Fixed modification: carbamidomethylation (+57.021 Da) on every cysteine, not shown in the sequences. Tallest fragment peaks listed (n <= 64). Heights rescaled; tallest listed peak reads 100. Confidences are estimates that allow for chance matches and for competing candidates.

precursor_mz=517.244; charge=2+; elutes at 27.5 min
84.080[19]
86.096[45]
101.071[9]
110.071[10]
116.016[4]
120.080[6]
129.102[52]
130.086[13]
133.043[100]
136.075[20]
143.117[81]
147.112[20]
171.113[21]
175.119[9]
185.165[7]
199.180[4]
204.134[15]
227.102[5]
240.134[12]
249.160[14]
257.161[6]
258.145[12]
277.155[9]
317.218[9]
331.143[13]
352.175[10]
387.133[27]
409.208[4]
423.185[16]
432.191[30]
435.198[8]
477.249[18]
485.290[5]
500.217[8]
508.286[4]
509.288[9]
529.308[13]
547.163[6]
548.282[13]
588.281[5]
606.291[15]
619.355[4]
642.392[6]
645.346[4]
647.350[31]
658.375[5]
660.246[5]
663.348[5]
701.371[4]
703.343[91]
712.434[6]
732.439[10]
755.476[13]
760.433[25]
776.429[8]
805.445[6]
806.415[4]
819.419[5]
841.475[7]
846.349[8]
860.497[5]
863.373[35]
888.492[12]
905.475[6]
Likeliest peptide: GICPECLGK (confidence 99%)
Formula: C42H72N12O14S2; Explained intensity: 65%; Bond coverage: 7 of 8; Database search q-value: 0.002; Observed mass: 1032.473 Da; Residues the ladder does not order: G1-I2
Annotated peaks:
imm. C(cam) 133.043
y6+ 703.343
a2+ 143.117
y1-H2O+ 129.102
imm. L/I 86.096
y7+ 863.373
y7++ 432.191
internal CPE 387.133
b2+ 171.113
y1+ 147.112
imm. K-NH3 84.080
y4+ 477.249
y7-H2O++ 423.185
y2+ 204.134
y5+ 606.291
b3+ 331.143
y1-NH3+ 130.086
y6++ 352.175
y3+ 317.218
y7-NH3+ 846.349
internal ICPE 500.217
internal CPEC 547.163
y5-H2O+ 588.281
internal PE 227.102

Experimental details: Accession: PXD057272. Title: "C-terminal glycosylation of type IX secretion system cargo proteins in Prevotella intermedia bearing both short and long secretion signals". Organism: Prevotella intermedia ATCC 25611 = DSM 20706. The sample: strain: ATCC 25611; medium: brain-heart infusion and tryptic soy broth with hemin, vitamin K and cysteine; time: 24 h growth. Enzyme used for proteolysis: trypsin. Mass spectrometer used: Orbitrap Fusion Lumos.